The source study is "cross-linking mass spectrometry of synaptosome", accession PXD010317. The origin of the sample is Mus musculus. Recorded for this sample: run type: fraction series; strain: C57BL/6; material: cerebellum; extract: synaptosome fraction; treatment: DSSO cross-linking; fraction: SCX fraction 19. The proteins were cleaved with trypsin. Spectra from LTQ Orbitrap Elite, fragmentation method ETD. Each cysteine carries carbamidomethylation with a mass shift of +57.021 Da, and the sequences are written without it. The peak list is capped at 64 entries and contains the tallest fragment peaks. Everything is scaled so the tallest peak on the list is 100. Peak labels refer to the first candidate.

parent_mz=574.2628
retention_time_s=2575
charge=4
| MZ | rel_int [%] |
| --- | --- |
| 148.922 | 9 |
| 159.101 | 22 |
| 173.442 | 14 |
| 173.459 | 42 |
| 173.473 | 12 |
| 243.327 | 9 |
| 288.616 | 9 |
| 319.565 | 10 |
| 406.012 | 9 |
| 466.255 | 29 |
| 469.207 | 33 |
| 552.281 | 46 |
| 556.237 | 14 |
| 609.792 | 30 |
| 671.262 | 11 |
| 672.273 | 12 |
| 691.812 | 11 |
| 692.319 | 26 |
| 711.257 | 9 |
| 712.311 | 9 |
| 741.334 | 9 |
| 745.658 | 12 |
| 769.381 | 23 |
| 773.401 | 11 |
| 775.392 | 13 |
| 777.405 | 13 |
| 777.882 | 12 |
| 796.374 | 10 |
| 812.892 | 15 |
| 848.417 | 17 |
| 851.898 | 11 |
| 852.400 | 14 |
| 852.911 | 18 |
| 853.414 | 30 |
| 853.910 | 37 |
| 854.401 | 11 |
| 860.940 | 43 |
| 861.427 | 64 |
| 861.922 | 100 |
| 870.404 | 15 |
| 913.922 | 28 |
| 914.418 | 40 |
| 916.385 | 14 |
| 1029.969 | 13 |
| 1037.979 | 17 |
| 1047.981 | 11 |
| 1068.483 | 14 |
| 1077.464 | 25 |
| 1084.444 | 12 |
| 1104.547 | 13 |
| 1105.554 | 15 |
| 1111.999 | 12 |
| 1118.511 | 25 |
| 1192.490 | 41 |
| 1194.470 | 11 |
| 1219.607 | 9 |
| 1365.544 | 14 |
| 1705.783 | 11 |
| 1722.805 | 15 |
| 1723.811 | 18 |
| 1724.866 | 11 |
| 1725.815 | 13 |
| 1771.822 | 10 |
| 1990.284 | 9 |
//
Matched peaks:
  159.10 z1
  466.26 z9(2+)
  469.21 c5
  552.28 z11(2+)
  556.24 c6
  609.79 z12(2+)
  671.26 c7
  769.38 z14(2+)
  775.39 z8
  812.89 z15(2+)
  870.40 z16(2+)
  913.92 z17(2+)
  914.42 z17(2+) isotope
  1077.46 c10
  1192.49 c11
First choice: GYGSSSDSRYDDGRGPPGNPPR [0.90]
Formula: C94H140N32O36 | Calculated mass: 2293.0108 Da | Precursor error: +4.9 ppm | Bond coverage: 9 of 21 | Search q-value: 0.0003 | Organism: Mus musculus | Measured neutral mass: 2293.022 Da